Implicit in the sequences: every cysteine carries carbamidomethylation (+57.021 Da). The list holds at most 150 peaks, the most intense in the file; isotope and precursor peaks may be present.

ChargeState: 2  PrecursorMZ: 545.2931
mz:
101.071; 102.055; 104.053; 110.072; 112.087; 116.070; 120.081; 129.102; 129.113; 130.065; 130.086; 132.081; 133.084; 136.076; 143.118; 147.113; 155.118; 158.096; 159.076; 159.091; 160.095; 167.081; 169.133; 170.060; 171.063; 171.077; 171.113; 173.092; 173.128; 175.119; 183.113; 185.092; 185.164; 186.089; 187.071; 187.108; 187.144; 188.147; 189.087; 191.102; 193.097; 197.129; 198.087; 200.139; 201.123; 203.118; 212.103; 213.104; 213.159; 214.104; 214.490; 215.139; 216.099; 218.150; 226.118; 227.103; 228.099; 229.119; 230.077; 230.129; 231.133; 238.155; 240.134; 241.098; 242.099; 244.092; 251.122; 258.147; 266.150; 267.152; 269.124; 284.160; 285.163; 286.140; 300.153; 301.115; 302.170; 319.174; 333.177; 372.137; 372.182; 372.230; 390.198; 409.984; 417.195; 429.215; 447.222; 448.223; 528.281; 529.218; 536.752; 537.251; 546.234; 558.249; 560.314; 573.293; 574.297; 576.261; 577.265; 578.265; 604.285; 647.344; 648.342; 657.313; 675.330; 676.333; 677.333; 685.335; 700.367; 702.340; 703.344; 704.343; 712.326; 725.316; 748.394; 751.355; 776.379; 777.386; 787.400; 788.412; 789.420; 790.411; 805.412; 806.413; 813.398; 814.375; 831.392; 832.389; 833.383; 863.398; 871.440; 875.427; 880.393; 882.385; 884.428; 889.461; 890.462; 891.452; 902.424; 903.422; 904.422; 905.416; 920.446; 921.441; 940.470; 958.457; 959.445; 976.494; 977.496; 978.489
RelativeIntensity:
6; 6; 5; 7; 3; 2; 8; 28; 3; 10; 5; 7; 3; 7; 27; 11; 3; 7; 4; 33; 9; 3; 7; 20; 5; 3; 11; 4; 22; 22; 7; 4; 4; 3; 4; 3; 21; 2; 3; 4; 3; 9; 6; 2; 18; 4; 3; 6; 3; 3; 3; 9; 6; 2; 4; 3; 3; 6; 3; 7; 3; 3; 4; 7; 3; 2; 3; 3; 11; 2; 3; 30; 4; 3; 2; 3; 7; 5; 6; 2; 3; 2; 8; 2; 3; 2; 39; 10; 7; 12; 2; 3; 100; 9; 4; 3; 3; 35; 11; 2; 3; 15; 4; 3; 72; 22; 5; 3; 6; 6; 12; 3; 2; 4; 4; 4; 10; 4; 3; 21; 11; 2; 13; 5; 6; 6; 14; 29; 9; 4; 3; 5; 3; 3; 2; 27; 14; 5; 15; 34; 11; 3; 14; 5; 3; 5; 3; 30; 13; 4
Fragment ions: 102.055 -> imm E | 129.102 -> y1-H2O+ | 130.086 -> y1-NH3+ | 147.113 -> y1+ | 173.128 -> a2+ | 183.113 -> b2-H2O+ | 201.123 -> b2+ | 244.092 -> internal Q(+0.98)GG | 258.147 -> y2-H2O+ | 284.160 -> b3-H2O+ | 285.163 -> b3-H2O+ M+1 | 286.140 -> internal VQ(+0.98)G | 301.115 -> internal Q(+0.98)GGG | 302.170 -> b3+ | 333.177 -> y3+ | 390.198 -> y4+ | 447.222 -> y5+ | 448.223 -> y5+ M+1 | 558.249 -> y6-H2O+ | 576.261 -> y6+ | 577.265 -> y6+ M+1 | 578.265 -> y6+ M+2 | 657.313 -> y7-H2O+ | 675.330 -> y7+ | 676.333 -> y7+ M+1 | 677.333 -> y7+ M+2 | 788.412 -> y8+ | 789.420 -> y8+ M+1 | 889.461 -> y9+ | 890.462 -> y9+ M+1 | 976.494 -> y10+ | 977.496 -> y10+ M+1
Best candidate: ISTIVQ(+0.98)GGGEK
Confidence: 99%
Modified residues: deamidation on Q6
Theoretical neutral mass: 1088.5714 Da
Mass error: +0.3 ppm
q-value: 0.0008
Precursor neutral mass: 1088.572 Da
Residues the ladder does not order: G9-E10

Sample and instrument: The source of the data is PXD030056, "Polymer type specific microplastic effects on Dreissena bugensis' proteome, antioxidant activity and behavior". Organism: Dreissena rostriformis bugensis. Sample details: material: digestive gland. Peptides were generated by digestion with trypsin. Tandem mass spectra were obtained on Q Exactive HF-X.